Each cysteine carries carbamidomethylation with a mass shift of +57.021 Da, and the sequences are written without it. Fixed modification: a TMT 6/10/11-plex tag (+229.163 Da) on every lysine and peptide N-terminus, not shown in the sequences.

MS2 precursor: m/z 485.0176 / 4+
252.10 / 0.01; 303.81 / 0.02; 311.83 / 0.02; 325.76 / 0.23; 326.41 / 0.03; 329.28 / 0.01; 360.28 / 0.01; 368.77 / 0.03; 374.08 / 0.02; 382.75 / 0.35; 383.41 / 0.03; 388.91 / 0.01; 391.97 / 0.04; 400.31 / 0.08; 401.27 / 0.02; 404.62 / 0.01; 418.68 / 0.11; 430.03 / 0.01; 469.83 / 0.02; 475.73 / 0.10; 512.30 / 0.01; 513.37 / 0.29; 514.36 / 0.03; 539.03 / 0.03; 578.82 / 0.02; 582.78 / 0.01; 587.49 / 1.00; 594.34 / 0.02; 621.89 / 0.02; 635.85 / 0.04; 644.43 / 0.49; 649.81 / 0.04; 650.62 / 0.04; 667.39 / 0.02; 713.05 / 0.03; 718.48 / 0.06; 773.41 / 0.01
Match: VAIHNPFRPWWER - 99%
Mods: only the fixed ones
Formula: C90[13C]4H134N25[15N]O19
Intensity explained: 82%
Neutral mass: 1936.041 Da
Cleavage: one end was not made by the enzyme
Order taken from the database: V1-A2, F7-R13
Peak labels: b(4)^2 325.76; b(5)^2 382.75; y(8)^3 391.97; b(2) 400.31; b(2) 13C 401.27; y(10)^3 475.73; b(3) 513.37; b(3) 13C 514.36; y(7)^2 539.03; y(8)^2 587.49; y(9)^2 644.43; b(4) 650.62; y(10)^2 713.05

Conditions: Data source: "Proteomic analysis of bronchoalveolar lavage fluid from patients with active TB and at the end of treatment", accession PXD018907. The specimen is from Homo sapiens. Sample details: material: bronchoalveolar lavage fluid supernatant; mixed groups: active TB pretreatment and end of treatment in one TMT set; extract: albumin and IgG depleted, C18 StageTip fractionated peptides; fraction: fraction 9. Protein cleavage by trypsin. Peptides were fragmented with CID and the spectra were recorded on Orbitrap Fusion Lumos. Low-resolution MS/MS; allow 0.5 m/z on fragment masses.